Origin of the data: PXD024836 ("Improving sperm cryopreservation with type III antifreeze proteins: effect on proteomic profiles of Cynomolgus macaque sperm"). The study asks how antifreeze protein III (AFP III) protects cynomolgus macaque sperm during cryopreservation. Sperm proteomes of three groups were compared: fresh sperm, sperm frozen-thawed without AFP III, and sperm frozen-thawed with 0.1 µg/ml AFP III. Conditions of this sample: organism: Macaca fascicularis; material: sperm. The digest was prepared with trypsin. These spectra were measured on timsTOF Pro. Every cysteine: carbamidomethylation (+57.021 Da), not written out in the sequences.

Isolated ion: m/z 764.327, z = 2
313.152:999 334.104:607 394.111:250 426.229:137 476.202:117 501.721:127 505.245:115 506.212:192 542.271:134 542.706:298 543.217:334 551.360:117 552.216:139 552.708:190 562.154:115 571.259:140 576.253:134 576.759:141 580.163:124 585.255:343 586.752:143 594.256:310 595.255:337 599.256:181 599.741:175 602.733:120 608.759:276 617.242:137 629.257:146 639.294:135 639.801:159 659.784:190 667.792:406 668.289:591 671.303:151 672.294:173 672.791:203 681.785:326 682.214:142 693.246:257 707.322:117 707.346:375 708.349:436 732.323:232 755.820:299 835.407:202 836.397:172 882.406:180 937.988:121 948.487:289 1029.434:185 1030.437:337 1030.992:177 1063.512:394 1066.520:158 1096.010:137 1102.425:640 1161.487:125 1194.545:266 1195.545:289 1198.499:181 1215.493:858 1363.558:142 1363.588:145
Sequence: GEM[Oxidation]MDLQHGSLFF
Confidence: 99%
Formula: C67H98N16O21S2 | Monoisotopic mass: 1526.6534 Da | Explained intensity: 50% | Backbone bonds with an ion: 9 of 12 | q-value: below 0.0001 | Termini: one end was not made by the enzyme | Residues the ladder does not order: G1-E2, H8-S10
Matched peaks: 313.152 is y2 | 334.104 is b3 | 426.229 is y3 | 542.706 is b10-H2O 2+ | 562.154 is b5-H2O | 580.163 is b5 | 599.256 is b11-H2O 2+ | 599.741 is b11-NH3 2+ | 629.257 is b6-CH4SO | 639.294 is y11-CH4SO 2+ | 639.801 is y11-CH4SO 2+ isotope | 671.303 is y11 2+ | 672.791 is b12-H2O 2+ | 681.785 is b12 2+ | 693.246 is b6 | 707.346 is y6 | 755.820 is p-NH3 2+ | 835.407 is y7 | 948.487 is y8 | 1063.512 is y9 | 1102.425 is b10 | 1194.545 is y10 | 1195.545 is y10 isotope | 1198.499 is b11-NH3 | 1215.493 is b11